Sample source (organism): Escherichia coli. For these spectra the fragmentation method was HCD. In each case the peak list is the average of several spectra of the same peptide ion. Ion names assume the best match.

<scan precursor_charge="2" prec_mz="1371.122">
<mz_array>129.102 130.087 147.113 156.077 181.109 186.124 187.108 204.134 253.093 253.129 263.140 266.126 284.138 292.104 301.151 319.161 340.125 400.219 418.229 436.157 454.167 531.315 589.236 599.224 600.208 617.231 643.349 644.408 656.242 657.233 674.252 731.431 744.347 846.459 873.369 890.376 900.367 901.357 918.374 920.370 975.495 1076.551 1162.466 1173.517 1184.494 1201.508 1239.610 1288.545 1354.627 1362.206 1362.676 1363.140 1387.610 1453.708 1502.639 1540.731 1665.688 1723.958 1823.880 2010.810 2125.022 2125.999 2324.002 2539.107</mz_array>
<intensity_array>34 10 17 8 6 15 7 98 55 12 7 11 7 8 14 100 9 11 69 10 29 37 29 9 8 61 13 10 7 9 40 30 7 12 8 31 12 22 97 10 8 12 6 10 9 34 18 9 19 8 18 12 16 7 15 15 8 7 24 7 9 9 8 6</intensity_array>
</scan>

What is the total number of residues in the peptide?
Residue count: 24.

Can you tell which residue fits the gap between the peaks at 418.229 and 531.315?
The gap is 113.086, which matches leucine or isoleucine (L/I), residue mass 113.084.

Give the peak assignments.
147.11: y1 +K | 204.13: y2 +G | 319.16: y3 +D | 418.23: y4 +V | 531.32: y5 +I | 731.43: y7 +SL | 846.46: y8 +D | 975.50: y9 +E | 1076.55: y10 +T | 1239.61: y11 +Y | 1354.63: y12 +D | 1453.71: y13 +V | 1540.73: y14 +S | 1823.88: y16 +PW | 2125.02: y19 +GPF | 253.09: b2 +HD | 340.13: b3 +S | 454.17: b4 +N | 617.23: b5 +Y | 674.25: b6 +G | 918.37: b8 +PF | 1201.51: b10 +PW | 1288.55: b11 +S | 1387.61: b12 +V | 1502.64: b13 +D | 1665.69: b14 +Y | 2010.81: b17 +TED | 2324.00: b20 +SLI | 129.10: y1-18 | 130.09: y1-17 | 186.12: y2-18 | 187.11: y2-17 | 301.15: y3-18 | 400.22: y4-18 | 436.16: b4-18 | 599.22: b5-18 | 600.21: b5-17 | 656.24: b6-18 | 657.23: b6-17 | 900.37: b8-18 | 901.36: b8-17 | 1184.49: b10-17 | 589.24: a5 | 890.38: a8 | 1173.52: a10 | 284.14: internal-PW | 2126.00: y19 M+1

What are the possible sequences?
* HDSNYGPFPWSVDYTEDSLIVDGK - 0.99

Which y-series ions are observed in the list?
y1, y2, y3, y4, y5, y7, y8, y9, y10, y11, y12, y13, y14, y16 and y19.

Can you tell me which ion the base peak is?
The peak at m/z 319.161 is y3: the last 3 residues (DGK), charge 1+.